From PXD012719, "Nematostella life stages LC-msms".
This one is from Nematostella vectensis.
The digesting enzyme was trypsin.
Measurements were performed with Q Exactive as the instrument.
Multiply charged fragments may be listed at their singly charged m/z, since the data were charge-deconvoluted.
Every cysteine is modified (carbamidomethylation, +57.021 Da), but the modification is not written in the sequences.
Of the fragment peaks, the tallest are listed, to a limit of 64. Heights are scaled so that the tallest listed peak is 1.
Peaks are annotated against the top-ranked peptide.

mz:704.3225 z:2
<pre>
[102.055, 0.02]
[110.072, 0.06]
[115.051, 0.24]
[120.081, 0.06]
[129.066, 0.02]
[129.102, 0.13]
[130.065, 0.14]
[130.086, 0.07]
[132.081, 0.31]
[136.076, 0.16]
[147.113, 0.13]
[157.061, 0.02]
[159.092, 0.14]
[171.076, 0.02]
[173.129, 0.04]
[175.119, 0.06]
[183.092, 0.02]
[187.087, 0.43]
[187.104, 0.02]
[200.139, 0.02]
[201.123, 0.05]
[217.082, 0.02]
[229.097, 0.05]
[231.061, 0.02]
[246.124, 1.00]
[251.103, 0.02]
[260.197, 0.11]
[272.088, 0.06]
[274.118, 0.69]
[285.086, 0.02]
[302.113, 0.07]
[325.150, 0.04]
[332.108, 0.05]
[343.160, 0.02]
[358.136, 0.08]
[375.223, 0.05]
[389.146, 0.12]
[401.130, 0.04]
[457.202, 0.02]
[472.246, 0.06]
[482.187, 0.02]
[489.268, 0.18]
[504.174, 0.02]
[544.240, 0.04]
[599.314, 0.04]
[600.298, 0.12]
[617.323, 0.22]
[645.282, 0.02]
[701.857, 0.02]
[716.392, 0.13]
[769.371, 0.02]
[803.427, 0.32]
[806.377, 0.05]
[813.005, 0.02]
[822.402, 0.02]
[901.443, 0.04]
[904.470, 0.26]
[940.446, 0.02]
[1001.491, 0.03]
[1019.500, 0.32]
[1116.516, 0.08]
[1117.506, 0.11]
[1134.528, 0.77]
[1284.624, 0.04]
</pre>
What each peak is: 147.113 y1, 260.197 y2, 375.223 y3, 489.268 y4, 617.323 y5, 716.392 y6, 803.427 y7, 904.470 y8, 1019.500 y9, 1134.528 y10, 274.118 b2, 389.146 b3, 504.174 b4, 129.102 y1-H2O, 130.086 y1-NH3, 599.314 y5-H2O, 600.298 y5-NH3, 1001.491 y9-H2O, 1116.516 y10-H2O, 1117.506 y10-NH3, 246.124 a2, 217.082 DT internal, 231.061 DD internal, 302.113 WD internal, 332.108 DDT internal, 343.160 NDL internal, 358.136 QND internal, 457.202 VQND internal, 159.092 immonium W
Rank 1: SWDDTSVQNDLK (secure, 99%)
PTMs: none
Theoretical neutral mass: 1406.6314 Da
Bonds covered: 10 of 11
Protein: Endoplasmic reticulum chaperone BIP (NEMVEDRAFT_v1g216823, A7SSL5)
Protein's organism: Nematostella vectensis
Measured neutral mass: 1406.630 Da
Residues whose order the peaks leave open: S1-W2